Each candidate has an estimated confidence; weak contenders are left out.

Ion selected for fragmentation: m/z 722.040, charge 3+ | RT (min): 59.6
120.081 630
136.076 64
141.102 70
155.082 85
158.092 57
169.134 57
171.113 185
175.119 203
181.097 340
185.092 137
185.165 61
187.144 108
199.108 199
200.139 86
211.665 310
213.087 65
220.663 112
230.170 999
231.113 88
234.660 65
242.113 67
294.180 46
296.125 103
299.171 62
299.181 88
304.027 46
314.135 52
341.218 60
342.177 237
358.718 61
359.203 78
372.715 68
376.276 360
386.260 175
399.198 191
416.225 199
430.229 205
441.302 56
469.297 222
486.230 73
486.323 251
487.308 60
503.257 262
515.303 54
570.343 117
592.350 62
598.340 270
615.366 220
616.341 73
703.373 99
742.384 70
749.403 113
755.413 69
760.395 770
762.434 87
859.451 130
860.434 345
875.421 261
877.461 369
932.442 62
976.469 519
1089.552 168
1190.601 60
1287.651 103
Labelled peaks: y1 = 175.119, y3 = 359.203, y4 = 416.225, y5 = 503.257, y6 = 616.341, y7 = 703.373, y8 = 760.395, y9 = 875.421, y10 = 976.469, y11 = 1089.552, y12 = 1190.601, y13 = 1287.651, b2 = 486.323, b3 = 615.366, b4 = 762.434, b5 = 877.461, y1-NH3 = 158.092, y3-NH3 = 342.177, y4-NH3 = 399.198, y5-NH3 = 486.230, y8-H2O = 742.384, b2-NH3 = 469.297, b2-H2O++ = 234.660, b3-NH3 = 598.340, b3-H2O++ = 299.181, b4-H2O++ = 372.715, b5-H2O = 859.451, b5-NH3 = 860.434, b5-H2O++ = 430.229, GP internal = 155.082, PT-CO internal = 171.113, PT-H2O internal = 181.097, PS internal = 185.092, PT internal = 199.108, DP internal = 213.087, SGP internal = 242.113, DPT-H2O internal = 296.125, DPT internal = 314.135, K[+229.1629]E internal = 487.308, K[+229.1629]EFD internal = 749.403, imm(F) = 120.081, intact tag = 230.170
Candidate peptides:
#1 QK[+229.1629]EFDPTITDGSLSGPSR (0.99)
Mods: a TMT 6/10/11-plex tag on K2; Elemental formula: C90[13C]4H151N24[15N]O33; Calculated mass: 2163.1011 Da; Matched intensity: 80%; Cleavages seen: 15 of 17; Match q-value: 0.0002; Protein match: Caldesmon 1 (Cald1, E9QA15); Residues: 118-135; Observed mass: 2163.098 Da; Order not shown by the fragments: Q1-K2, P16-S17

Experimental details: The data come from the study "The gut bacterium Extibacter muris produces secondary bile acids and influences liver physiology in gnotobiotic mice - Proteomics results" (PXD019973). Sample species: Mus musculus. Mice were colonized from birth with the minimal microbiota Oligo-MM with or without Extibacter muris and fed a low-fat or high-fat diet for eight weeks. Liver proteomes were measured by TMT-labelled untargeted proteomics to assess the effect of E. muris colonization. Sample details: material: liver. Digestion of the proteins employed trypsin. The data come from Q Exactive HF.